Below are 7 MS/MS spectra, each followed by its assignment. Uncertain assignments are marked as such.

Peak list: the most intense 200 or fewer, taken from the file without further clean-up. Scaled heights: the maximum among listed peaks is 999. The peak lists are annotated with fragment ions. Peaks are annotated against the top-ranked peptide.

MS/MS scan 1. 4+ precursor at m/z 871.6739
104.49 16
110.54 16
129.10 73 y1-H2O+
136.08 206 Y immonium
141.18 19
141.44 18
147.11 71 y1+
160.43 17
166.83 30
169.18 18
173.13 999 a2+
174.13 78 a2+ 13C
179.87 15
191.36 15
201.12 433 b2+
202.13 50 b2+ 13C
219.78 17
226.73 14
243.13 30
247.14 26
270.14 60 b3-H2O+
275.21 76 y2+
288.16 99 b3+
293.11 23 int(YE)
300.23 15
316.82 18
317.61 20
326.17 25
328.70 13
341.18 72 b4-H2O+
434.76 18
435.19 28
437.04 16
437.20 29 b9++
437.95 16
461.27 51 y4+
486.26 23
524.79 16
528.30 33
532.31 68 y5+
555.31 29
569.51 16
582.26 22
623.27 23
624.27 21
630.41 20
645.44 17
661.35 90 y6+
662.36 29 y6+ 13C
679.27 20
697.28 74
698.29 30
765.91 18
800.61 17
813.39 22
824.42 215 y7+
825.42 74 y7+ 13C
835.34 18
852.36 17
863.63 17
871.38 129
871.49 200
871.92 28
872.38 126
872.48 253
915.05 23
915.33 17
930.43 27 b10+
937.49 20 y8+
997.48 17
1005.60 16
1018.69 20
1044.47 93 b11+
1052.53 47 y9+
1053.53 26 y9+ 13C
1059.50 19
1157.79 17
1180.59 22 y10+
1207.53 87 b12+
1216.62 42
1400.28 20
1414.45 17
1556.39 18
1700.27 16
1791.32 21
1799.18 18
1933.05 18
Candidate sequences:
- SLSAGGRDEGNYLDDALVRQDAQDLYEAGEKK (99%)
Calculated mass: 3482.6550 Da; Precursor mass error: +3.3 ppm; Share of listed intensity explained: 62%; Backbone bonds with an ion: 15 of 31; Source protein: Annexin A4 (ANXA4, P09525); Precursor neutral mass: 3482.666 Da; Order not shown by the fragments: S1-L2, A4-E9, L13-A22, G29-E30

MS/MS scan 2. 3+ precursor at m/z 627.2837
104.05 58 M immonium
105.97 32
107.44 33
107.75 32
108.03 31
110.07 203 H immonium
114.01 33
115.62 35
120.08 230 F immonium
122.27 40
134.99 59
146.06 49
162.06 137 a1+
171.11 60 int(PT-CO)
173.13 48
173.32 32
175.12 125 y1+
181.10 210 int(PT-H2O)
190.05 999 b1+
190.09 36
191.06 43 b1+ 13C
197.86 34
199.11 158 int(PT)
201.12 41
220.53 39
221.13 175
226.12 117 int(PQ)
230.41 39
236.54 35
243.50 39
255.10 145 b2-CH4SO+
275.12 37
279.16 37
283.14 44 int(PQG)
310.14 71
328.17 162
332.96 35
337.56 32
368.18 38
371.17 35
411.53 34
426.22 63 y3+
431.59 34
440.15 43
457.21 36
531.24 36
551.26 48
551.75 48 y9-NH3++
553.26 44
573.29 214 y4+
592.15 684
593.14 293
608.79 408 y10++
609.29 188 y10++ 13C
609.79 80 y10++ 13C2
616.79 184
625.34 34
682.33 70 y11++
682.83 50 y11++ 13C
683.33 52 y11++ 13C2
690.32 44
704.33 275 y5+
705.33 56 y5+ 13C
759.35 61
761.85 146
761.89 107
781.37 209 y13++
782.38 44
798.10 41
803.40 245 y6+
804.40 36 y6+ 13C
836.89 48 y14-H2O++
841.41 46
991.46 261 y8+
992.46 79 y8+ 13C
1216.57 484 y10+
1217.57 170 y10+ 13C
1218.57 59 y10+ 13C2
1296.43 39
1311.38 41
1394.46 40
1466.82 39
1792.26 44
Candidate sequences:
- (ac)-M(ox)EPTFPQGMVMFNHR (99%)
Calculated mass: 1878.8215 Da; Precursor mass error: +4.1 ppm; Share of listed intensity explained: 62%; Backbone bonds with an ion: 10 of 14; Source protein: Zinc finger protein 281 (ZNF281, Q9Y2X9); Precursor neutral mass: 1878.829 Da; Order not shown by the fragments: P3-T4, P6-Q7, G8-M9, N13-H14

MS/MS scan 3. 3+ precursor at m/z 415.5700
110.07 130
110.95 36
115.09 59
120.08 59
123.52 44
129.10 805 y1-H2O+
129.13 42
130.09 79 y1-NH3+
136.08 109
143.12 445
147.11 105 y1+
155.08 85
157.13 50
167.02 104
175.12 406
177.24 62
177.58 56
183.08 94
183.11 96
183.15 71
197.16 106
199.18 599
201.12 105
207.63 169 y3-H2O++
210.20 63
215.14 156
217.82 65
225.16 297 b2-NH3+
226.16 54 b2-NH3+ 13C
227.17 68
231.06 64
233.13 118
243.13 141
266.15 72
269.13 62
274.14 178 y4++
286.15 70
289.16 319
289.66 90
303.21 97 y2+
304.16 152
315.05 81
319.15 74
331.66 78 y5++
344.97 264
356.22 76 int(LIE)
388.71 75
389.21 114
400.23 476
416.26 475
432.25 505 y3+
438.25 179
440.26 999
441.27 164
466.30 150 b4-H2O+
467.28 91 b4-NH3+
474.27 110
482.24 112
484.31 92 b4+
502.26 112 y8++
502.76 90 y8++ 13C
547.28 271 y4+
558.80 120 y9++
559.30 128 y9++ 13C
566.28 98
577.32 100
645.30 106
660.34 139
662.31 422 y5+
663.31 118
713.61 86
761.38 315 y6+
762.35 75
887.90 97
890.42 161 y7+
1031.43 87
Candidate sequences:
- KLIEVDDERK (90%)
Calculated mass: 1243.6772 Da; Precursor mass error: +8.8 ppm; Share of listed intensity explained: 35%; Backbone bonds with an ion: 9 of 9; Source protein: Small ribosomal subunit protein eS6 (RPS6, P62753); Precursor neutral mass: 1243.688 Da; Order not shown by the fragments: none

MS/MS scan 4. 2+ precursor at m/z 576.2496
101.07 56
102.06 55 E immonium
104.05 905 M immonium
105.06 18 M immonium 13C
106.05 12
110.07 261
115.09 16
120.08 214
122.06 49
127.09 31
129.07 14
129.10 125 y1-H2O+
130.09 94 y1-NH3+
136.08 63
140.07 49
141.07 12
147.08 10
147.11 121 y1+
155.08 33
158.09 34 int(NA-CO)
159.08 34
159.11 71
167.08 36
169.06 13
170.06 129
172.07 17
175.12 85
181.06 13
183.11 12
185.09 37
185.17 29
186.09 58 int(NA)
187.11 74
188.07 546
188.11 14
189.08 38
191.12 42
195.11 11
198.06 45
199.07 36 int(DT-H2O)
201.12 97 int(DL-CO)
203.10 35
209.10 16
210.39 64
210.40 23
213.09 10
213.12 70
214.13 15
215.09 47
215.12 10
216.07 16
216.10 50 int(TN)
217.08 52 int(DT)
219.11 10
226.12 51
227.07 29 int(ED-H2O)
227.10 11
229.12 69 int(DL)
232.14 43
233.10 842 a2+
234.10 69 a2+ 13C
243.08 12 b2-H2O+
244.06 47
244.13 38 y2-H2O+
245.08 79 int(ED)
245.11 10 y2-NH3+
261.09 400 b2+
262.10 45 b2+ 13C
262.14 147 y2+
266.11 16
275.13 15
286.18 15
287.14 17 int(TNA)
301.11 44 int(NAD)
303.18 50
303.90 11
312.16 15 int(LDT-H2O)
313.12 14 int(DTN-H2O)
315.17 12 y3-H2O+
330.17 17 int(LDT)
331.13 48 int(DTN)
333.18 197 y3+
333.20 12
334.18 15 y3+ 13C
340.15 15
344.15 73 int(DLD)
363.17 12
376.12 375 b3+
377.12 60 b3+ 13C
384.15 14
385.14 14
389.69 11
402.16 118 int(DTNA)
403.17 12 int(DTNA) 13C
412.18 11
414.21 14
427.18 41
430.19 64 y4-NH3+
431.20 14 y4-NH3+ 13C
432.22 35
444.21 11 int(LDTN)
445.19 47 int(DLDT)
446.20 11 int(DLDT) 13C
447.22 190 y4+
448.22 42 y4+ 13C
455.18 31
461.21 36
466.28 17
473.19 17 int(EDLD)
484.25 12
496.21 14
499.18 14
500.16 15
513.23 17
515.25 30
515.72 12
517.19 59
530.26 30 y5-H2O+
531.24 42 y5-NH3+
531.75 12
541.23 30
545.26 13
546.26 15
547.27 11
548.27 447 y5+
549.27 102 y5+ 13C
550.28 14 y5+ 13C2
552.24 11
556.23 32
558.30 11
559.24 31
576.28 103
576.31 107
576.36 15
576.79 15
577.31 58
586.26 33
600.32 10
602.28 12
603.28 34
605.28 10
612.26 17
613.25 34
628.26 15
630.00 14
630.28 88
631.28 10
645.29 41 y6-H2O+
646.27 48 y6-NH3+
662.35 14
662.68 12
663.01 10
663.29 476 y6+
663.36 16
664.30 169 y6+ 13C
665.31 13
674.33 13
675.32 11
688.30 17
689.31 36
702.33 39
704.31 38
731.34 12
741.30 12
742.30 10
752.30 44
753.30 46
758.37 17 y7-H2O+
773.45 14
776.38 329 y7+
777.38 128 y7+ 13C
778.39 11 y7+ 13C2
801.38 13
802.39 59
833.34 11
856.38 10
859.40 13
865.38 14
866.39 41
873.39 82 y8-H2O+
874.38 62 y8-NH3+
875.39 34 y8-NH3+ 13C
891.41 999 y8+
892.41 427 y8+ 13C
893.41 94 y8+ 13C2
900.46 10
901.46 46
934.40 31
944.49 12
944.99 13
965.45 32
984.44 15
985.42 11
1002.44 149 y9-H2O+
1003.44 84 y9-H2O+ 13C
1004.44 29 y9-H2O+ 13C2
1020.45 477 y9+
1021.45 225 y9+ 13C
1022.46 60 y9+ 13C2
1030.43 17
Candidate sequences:
- MEDLDTNADK (99%)
Calculated mass: 1150.4812 Da; Precursor mass error: +3.0 ppm; Share of listed intensity explained: 67%; Backbone bonds with an ion: 9 of 9; Source protein: Protein S100-A9 (S100A9, P06702); Precursor neutral mass: 1150.485 Da; Order not shown by the fragments: none

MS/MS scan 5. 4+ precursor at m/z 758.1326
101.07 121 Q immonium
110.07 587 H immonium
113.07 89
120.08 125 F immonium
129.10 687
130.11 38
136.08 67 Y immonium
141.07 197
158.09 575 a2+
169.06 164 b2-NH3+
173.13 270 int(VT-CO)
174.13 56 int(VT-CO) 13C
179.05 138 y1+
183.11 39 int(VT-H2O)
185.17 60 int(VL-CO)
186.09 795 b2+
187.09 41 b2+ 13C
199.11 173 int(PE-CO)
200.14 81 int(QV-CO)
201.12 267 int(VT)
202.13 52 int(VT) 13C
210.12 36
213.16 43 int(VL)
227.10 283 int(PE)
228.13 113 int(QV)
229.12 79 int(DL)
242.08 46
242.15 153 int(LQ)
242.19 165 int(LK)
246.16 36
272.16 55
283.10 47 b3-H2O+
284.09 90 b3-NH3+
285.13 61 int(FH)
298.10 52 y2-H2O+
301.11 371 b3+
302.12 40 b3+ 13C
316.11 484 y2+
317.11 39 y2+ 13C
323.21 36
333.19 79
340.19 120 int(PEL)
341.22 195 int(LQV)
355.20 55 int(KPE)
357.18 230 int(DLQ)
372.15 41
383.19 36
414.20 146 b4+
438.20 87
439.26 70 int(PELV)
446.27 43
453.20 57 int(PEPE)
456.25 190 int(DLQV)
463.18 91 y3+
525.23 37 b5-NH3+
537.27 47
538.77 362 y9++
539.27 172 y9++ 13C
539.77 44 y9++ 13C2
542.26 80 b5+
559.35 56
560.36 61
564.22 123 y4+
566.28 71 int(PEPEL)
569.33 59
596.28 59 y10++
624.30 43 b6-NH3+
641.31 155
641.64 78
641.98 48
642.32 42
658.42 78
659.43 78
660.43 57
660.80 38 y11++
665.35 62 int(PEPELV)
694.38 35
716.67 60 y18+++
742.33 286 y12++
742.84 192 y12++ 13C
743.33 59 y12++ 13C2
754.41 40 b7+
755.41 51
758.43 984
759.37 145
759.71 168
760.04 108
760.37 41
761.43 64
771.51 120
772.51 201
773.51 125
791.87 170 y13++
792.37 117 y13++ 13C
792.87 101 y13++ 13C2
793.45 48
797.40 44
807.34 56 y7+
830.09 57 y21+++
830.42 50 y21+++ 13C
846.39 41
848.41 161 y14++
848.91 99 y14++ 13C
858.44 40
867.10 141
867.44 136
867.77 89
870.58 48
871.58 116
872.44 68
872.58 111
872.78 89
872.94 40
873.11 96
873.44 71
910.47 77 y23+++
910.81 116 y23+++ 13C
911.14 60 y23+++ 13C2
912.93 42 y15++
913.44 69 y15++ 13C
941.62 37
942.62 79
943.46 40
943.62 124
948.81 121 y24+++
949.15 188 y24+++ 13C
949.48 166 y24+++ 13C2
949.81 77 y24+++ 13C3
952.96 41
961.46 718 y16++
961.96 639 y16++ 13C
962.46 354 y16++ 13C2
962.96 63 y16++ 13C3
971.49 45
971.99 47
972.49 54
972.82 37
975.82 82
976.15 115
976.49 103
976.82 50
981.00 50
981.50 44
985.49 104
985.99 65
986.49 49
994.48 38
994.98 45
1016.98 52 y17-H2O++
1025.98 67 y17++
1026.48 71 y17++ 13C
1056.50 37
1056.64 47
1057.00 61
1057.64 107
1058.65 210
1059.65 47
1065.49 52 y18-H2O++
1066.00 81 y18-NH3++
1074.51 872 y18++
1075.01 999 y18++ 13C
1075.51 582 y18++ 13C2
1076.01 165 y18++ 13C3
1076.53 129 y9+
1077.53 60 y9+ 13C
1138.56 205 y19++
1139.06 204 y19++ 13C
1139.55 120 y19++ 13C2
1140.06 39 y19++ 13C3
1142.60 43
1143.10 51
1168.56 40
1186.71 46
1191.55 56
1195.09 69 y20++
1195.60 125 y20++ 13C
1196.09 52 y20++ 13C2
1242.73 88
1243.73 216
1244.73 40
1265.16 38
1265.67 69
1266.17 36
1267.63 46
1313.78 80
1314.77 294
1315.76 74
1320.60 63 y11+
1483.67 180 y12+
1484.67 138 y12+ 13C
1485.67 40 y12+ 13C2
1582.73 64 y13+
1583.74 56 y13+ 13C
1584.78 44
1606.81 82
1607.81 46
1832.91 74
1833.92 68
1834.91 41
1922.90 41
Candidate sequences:
- NADLQVLKPEPELVYEDLRGSVTFHC(cam) (99%)
Calculated mass: 3028.4964 Da; Precursor mass error: +1.6 ppm; Share of listed intensity explained: 65%; Backbone bonds with an ion: 21 of 25; Source protein: Polymeric immunoglobulin receptor (PIGR, P01833); Precursor neutral mass: 3028.501 Da; Order not shown by the fragments: N1-A2, L18-R19, G20-V22

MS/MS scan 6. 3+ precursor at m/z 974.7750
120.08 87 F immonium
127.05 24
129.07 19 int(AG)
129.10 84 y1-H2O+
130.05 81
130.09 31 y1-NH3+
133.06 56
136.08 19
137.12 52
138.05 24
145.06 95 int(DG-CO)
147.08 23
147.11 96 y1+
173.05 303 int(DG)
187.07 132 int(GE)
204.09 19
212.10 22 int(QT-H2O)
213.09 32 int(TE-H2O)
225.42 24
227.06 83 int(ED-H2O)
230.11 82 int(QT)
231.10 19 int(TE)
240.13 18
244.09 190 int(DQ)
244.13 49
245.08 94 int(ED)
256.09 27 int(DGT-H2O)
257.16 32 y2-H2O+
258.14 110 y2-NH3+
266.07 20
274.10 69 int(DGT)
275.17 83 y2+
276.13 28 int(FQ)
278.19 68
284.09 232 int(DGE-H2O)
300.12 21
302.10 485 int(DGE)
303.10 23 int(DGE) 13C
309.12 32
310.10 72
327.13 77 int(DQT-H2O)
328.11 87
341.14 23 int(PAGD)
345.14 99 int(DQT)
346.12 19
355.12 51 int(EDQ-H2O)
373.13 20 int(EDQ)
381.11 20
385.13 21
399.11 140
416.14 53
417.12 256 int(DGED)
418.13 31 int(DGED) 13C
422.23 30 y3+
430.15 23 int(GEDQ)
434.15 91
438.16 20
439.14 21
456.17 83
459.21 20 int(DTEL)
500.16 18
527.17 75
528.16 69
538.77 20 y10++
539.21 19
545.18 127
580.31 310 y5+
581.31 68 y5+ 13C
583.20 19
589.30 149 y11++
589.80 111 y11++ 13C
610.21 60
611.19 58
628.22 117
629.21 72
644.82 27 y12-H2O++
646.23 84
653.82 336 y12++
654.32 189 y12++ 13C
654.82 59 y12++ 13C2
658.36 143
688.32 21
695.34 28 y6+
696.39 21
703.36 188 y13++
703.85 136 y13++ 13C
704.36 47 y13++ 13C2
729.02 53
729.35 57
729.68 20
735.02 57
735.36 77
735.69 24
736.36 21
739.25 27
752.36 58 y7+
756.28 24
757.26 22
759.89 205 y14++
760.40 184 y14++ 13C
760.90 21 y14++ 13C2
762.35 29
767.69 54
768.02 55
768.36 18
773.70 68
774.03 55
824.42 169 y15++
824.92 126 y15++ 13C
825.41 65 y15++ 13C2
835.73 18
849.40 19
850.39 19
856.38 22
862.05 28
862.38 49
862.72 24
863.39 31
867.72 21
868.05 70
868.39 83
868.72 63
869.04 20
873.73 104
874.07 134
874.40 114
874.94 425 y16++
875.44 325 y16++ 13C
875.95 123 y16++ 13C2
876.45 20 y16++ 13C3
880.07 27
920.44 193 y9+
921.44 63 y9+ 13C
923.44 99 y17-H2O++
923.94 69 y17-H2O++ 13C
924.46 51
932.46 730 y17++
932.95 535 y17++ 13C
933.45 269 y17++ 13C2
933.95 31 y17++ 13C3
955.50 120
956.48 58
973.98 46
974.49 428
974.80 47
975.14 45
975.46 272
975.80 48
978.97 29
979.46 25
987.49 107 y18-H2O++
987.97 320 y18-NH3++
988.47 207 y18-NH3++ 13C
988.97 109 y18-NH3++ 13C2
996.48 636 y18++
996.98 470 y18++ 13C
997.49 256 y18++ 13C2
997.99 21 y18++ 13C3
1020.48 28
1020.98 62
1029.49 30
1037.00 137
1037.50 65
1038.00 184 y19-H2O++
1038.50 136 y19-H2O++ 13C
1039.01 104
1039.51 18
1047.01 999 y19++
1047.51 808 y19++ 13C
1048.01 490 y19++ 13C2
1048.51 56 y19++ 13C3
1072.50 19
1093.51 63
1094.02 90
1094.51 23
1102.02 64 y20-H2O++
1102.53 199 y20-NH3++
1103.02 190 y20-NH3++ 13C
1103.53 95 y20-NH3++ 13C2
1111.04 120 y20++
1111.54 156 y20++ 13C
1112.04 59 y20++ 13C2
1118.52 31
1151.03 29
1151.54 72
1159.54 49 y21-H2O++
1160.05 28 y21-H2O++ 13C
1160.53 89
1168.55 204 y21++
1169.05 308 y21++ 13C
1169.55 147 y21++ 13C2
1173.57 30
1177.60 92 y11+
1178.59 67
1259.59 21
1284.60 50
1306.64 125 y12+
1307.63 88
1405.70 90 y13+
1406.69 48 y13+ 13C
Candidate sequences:
- Q(deam)RDGEDQTQDTELVETRPAGDGTFQK (65%)
- QRDGEDQTQDTELVETRPAGDGTFQK as its M+1 isotope (20%)
- none of these (15%)
Precursor neutral mass: 2921.303 Da

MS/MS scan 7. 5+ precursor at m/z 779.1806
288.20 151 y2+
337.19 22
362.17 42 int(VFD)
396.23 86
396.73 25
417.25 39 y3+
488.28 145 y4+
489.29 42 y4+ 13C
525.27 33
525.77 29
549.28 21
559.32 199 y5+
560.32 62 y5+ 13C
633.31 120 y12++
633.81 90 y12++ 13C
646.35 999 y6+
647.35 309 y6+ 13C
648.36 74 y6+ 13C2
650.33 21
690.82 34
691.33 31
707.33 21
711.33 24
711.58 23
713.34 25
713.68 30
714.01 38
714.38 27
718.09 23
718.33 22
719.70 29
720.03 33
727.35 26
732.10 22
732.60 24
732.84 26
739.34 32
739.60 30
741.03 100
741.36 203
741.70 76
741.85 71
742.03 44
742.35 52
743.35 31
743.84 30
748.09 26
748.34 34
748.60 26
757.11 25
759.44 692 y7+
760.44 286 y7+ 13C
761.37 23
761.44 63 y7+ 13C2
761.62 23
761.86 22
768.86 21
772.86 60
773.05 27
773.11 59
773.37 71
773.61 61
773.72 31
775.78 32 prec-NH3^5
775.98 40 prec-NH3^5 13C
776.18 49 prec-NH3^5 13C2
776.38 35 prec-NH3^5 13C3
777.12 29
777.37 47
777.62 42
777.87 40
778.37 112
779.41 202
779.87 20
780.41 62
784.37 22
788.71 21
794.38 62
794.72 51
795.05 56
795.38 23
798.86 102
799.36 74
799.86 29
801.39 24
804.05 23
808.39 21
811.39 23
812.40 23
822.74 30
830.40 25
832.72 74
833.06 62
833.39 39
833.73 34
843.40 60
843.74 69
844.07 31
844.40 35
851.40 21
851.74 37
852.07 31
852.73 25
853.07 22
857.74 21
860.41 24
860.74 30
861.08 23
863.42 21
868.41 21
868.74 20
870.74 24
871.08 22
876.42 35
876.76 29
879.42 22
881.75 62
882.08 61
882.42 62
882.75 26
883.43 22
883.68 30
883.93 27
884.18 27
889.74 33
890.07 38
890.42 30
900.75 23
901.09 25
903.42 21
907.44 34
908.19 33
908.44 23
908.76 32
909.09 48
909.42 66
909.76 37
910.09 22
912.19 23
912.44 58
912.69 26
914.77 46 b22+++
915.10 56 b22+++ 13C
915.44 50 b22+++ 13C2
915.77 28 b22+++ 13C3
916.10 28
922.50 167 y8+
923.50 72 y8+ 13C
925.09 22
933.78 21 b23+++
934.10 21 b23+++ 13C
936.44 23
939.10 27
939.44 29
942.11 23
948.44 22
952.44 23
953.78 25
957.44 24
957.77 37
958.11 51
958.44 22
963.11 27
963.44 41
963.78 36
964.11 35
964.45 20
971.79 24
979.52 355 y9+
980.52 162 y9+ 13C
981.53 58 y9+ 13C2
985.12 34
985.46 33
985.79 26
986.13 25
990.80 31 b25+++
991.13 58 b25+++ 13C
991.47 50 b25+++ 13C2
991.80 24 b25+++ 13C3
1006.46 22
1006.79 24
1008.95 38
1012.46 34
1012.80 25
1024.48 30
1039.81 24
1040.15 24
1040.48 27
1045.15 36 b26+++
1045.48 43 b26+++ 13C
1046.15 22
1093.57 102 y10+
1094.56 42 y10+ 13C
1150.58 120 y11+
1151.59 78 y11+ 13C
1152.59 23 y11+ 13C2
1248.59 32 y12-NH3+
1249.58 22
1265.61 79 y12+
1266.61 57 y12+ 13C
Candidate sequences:
- RKM(ox)KDTDSEEEIREAFRVFDKDGNGYISAAELR (90%)
Calculated mass: 3890.8857 Da; Precursor mass error: -4.9 ppm; Share of listed intensity explained: 48%; Backbone bonds with an ion: 11 of 32; Precursor neutral mass: 3890.867 Da; Order not shown by the fragments: R1-K21, L32-R33

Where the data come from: In terms of species, the sample is from Homo sapiens. Ions fragmented via HCD.